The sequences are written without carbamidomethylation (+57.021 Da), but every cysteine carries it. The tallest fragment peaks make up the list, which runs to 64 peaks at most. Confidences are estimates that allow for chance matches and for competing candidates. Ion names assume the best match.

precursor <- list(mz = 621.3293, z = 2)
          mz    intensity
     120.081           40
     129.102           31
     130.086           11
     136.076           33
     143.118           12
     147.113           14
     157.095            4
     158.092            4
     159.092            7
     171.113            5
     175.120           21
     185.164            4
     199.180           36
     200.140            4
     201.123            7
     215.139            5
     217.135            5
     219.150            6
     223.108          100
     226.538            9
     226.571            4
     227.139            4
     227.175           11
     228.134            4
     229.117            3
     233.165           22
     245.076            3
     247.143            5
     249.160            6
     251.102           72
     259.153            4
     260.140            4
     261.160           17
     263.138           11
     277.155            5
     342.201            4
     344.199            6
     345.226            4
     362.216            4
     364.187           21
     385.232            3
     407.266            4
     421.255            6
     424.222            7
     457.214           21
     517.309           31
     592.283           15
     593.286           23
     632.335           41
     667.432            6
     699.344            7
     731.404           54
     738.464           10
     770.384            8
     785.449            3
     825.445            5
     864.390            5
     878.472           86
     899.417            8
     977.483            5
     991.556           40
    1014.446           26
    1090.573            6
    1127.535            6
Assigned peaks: 175.120 y1 +R, 345.226 y3 +GL, 517.309 y5 +TA, 632.335 y6 +D, 731.404 y7 +V, 878.472 y8 +F, 991.556 y9 +L, 251.102 b2 +SY, 364.187 b3 +L, 158.092 y1-17, 223.108 a2, 143.118 int. GL-28, 171.113 int. GL, 219.150 int. FV-28, 233.165 int. LF-28, 247.143 int. FV, 249.160 int. YL-28, 261.160 int. LF, 277.155 int. YL, 424.222 int. YLF, 120.081 imm F, 136.076 imm Y
Candidate peptides:
1. SYLFVDTAGLR: 99%
PTMs: none | Formula: C57H88N14O17 | Monoisotopic mass: 1240.6452 Da | Precursor mass error: -0.9 ppm | Bonds covered: 7 of 10 | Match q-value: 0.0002 | Protein match: GTPase Der (der, H9UEJ0) | Protein positions: 261-271 | Species: Fervidobacterium pennivorans | Neutral mass: 1240.644 Da
Another precursor seems to contribute: LLDEAYDFVR [z=2] - 227.175 b2, 342.201 b3, 421.255 y3, 699.344 y5, 770.384 y6, 1014.446 y8, 1127.535 y9

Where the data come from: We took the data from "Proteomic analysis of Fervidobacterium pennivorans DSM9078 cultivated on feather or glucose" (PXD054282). Species of origin: Fervidobacterium pennivorans DSM 9078. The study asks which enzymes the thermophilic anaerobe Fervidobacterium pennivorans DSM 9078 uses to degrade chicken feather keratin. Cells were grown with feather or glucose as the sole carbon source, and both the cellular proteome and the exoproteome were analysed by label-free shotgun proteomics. The sample: strain: DSM 9078; genome: CP003260. The enzyme used for digestion was trypsin. MS used: Orbitrap Exploris 480.